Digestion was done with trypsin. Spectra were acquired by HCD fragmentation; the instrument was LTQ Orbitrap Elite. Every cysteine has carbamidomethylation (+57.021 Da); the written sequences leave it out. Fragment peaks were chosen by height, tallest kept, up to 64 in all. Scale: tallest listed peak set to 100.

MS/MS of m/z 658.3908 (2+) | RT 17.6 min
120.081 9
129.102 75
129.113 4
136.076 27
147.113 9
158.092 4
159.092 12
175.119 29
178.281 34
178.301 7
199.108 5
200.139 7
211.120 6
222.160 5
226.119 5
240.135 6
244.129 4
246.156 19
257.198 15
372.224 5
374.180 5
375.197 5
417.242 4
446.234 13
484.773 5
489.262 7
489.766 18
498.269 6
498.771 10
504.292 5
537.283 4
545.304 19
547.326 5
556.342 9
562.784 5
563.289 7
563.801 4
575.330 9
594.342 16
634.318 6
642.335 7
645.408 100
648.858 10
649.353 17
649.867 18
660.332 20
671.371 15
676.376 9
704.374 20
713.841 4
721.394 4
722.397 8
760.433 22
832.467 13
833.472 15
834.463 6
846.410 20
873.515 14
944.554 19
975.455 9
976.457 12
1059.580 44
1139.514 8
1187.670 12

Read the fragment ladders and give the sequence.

Precursor (2+) at m/z 658.3908: neutral mass 1314.767 Da.

Series: y; read from: C-terminus; start: water plus a proton (19.018):
y1 175.119: +156.101 = R
y? 645.408: +470.289 = unidentified residues
y? 760.433: +115.025 = D
y? 873.515: +113.082 = L/I
y? 944.554: +71.039 = A
y? 1059.580: +115.026 = D
y? 1187.670: +128.090 = K
Gap between the last y ion and the whole peptide (MH+): 128.10 = K

b ladder (N-terminus first), start = proton (1.007):
b2 257.198: +256.191 = a gap consistent with K + K
b3 372.224: +115.026 = D
b5 556.342: +184.118 = possibly A + L/I (order not shown)
b6 671.371: +115.029 = D

These steps get as far as KKDALD[470.289 Da]R, leaving the gaps open. L is written for L/I.

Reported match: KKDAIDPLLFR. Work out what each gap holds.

470.289 = PLLF (calculated 470.289)
Total: 1314.766 Da calculated, 1314.767 Da from the precursor.

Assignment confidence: 0.99
Identified fragments: y5 at 645.408, y9 at 1059.580, y1 at 175.119, y6 at 760.433, y8 at 944.554, parent-NH3²⁺ at 649.867, y10²⁺ at 594.342, b2 at 257.198, b6 at 671.371, y7 at 873.515, y10 at 1187.670, imm F at 120.081, b5 at 556.342, b3 at 372.224, imm R at 129.113, y1-NH3 at 158.092